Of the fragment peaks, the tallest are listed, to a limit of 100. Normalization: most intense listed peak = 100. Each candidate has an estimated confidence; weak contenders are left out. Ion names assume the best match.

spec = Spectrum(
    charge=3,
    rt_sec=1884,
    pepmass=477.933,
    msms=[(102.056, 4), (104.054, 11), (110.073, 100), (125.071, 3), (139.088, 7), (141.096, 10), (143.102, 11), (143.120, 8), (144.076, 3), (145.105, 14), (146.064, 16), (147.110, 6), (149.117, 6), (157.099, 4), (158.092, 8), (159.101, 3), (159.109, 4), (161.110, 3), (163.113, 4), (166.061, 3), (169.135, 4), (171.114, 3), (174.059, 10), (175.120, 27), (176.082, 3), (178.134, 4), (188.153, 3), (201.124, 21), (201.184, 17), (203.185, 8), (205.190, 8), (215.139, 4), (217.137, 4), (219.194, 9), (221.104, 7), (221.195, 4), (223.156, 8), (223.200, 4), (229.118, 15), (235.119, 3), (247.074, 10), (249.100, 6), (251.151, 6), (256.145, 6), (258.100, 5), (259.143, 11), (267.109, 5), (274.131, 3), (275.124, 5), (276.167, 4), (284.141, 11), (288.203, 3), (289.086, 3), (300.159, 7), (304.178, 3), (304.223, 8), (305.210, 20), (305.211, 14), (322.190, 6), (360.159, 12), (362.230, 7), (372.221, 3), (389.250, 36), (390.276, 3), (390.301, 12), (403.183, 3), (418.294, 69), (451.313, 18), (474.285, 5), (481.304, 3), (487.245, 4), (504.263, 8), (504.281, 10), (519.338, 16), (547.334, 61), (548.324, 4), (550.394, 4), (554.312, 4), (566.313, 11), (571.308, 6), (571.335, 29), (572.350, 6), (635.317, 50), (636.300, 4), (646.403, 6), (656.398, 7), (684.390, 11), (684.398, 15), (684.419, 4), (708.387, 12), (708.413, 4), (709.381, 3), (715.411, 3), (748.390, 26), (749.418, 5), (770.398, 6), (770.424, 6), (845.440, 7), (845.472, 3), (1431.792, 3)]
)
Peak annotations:
Imm-E: 102.056
Imm-M: 104.054
Imm-H: 110.073
y1-NH3: 158.092
y1: 175.120
int DL-CO: 201.124
int LT: 215.139
int HI-CO: 223.156
int DL: 229.118
int MD: 247.074
int EH-H2O: 249.100
int HI: 251.151
y2-NH3: 259.143
int EH: 267.109
y2: 276.167
cleaved tag: 305.211
int IMD: 360.159
y3-NH3: 372.221
y3: 389.250
a1: 390.301
b1: 418.294
y4-NH3: 487.245
y4: 504.281
a2: 519.338
b2: 547.334
y5: 635.317
a3: 656.398
b3: 684.398
y6: 748.390
prec: 1431.792
Candidate: [iTRAQ8plex]-LEHIMDLTR
Estimated probability: 0.99
Also possible: -
Molecular formula: C55[13C]7H106N17[15N]O18S
Calculated mass: 1430.7858 Da
Bonds covered: 8 of 8
Precursor neutral mass: 1430.777 Da

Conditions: The sample material stems from Felis catus. Conditions of this sample: time: 7 days post-infection. Proteins were subjected to digestion with trypsin. Measurements were performed with TripleTOF 5600 as the instrument.